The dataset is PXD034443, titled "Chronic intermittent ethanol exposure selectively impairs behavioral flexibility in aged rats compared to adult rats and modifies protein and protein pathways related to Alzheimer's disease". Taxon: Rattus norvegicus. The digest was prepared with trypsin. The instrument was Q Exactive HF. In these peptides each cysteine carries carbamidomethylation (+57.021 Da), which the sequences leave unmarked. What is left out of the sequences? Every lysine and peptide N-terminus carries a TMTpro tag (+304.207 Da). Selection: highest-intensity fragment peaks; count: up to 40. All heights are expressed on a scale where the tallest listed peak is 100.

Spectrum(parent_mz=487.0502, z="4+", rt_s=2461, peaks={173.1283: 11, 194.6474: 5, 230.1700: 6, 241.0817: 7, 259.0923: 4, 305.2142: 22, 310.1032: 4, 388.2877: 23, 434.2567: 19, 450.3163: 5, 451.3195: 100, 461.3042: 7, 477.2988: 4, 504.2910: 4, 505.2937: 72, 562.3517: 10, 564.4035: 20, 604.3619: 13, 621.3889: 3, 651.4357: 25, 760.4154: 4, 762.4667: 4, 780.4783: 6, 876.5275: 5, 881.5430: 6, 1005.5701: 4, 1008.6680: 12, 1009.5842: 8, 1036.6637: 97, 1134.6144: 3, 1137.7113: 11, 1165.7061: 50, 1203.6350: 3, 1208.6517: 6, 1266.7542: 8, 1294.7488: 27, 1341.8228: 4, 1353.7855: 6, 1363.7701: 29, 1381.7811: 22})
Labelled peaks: 451.3195 = y1 +K, 564.4035 = y2 +I, 651.4357 = y3 +S, 780.4783 = y4 +E, 1341.8228 = y6 +KE, 434.2567 = b1 +E, 505.2937 = b2 +A, 604.3619 = b3 +V, 1036.6637 = b4 +K, 1165.7061 = b5 +E, 1294.7488 = b6 +E, 1381.7811 = b7 +S, 762.4667 = y4-H2O, 1363.7701 = b7-H2O, 477.2988 = a2, 1008.6680 = a4, 1137.7113 = a5, 1266.7542 = a6, 1353.7855 = a7, 241.0817 = EE-H2O internal, 259.0923 = EE internal, 562.3517 = KE internal, 305.2142 = intact tag
Likeliest peptide: EAVKEESIK
Probability: 99%
Modifications: only the fixed ones
Molecular formula: C68[13C]21H152N14[15N]6O26
Theoretical neutral mass: 1944.1713 Da
Precursor mass error: +0.2 ppm
Intensity explained: 84%
Bonds covered: 8 of 8
Species: Rattus norvegicus
Order not fixed by the main ion series: none